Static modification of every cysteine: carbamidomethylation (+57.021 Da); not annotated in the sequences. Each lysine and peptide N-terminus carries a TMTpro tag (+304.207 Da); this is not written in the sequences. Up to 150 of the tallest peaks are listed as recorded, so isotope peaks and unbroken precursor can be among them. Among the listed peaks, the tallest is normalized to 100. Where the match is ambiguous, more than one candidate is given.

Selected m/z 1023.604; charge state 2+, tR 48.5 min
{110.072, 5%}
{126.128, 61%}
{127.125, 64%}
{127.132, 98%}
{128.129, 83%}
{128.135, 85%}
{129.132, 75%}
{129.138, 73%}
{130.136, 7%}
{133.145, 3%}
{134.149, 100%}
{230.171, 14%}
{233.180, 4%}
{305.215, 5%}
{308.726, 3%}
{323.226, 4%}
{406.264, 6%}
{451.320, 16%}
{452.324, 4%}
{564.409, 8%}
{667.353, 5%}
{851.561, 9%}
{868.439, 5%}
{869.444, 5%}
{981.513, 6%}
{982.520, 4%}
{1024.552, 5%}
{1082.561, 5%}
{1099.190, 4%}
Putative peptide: TSSSSGGLTISSLLK, high
Mods: only the fixed ones; Formula: C76[13C]14H158N18[15N]4O30; Explained intensity: 95%; Protein: Vacuolar protein sorting-associated protein 53 homolog (Vps53, Q8CCB4); Neutral mass: 2045.193 Da
Assignments:
mz,ion
126.128,reporter
127.125,reporter
127.132,reporter
128.129,reporter
128.135,reporter
129.132,reporter
129.138,reporter
130.136,reporter
133.145,reporter
134.149,reporter
305.215,whole tag
406.264,b1
451.320,y1
452.324,y1 isotope
564.409,y2
667.353,b4
851.561,y5
868.439,b7
869.444,b7 isotope
981.513,b8
982.520,b8 isotope
1082.561,b9

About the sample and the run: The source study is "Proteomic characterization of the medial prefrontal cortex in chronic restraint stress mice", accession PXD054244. Sample organism: Mus musculus. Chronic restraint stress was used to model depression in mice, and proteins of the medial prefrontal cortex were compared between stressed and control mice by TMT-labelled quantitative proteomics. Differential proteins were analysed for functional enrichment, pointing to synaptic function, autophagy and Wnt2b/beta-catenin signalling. The sample was digested using trypsin. Acquisition was done on Orbitrap Fusion Lumos.